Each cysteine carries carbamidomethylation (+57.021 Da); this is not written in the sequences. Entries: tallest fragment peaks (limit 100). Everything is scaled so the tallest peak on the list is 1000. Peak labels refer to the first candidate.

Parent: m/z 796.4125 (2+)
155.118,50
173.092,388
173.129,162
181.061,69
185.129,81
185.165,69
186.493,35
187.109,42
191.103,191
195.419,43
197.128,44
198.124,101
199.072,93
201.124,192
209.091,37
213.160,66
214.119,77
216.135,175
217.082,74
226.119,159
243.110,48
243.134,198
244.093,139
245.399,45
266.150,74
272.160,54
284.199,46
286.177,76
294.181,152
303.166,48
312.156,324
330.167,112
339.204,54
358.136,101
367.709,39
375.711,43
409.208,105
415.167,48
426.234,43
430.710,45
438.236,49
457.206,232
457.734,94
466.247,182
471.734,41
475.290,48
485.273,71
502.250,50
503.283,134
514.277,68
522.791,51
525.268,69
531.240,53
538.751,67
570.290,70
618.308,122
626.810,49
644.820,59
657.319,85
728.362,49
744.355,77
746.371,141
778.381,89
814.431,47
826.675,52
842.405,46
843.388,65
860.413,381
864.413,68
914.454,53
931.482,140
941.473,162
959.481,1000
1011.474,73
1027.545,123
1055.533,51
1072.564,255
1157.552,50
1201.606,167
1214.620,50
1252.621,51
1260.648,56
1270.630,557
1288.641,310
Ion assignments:
* 191.103 = y2
* 216.135 = b2
* 303.166 = b3
* 503.283 = b5
* 618.308 = b6
* 746.371 = b7
* 860.413 = b8
* 430.710 = b8^2+
* 959.481 = b9
* 1072.564 = b10
* 1201.606 = b11
* 1288.641 = b12
* 644.820 = b12^2+
* 173.092 = y2-H2O
* 286.177 = y3-H2O
* 502.250 = y5-H2O
* 198.124 = b2-H2O
* 485.273 = b5-H2O
* 728.362 = b7-H2O
* 842.405 = b8-H2O
* 843.388 = b8-NH3
* 941.473 = b9-H2O
* 471.734 = b9-NH3^2+
* 1055.533 = b10-NH3
* 1270.630 = b12-H2O
* 475.290 = a5
* 931.482 = a9
* 1260.648 = a12
* 173.129 = int SI-CO
* 185.129 = int IA
* 185.165 = int VI-CO
* 199.072 = int ES-H2O
* 201.124 = int SI
* 213.160 = int VI
* 214.119 = int NV
* 217.082 = int ES
* 243.110 = int QN
* 243.134 = int IE
* 244.093 = int DQ
* 272.160 = int SIA
* 312.156 = int IES-H2O
* 330.167 = int IES
* 358.136 = int DQN
* 457.206 = int DQNV
Sequence: SKSSIDQNVIESIAT
Estimated probability: 99%
Chemical formula: C66H114N18O27 | Monoisotopic mass: 1590.8101 Da | Share of listed intensity explained: 72% | Bonds covered: 11 of 14 | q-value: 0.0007 | Protein: RAP domain-containing protein (fask-1, Q17532) | Residues: 165-179 | Cleavage: one end was not made by the enzyme

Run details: The specimen is from Caenorhabditis elegans. Recorded for this sample: strain: syp-4::ha(ie29); gfp::cosa-1(meIs8); genotype: HA-tagged SYP-4, GFP-tagged COSA-1; material: meiotic nuclei from germline; time: young adult (48 hours after L1); medium: peptone-enriched nematode growth medium with E. coli OP50; treatment: bait: anti-HA antibody (SYP-4::HA); extract: anti-HA immunoprecipitation, in-gel digestion. Digest: chymotrypsin.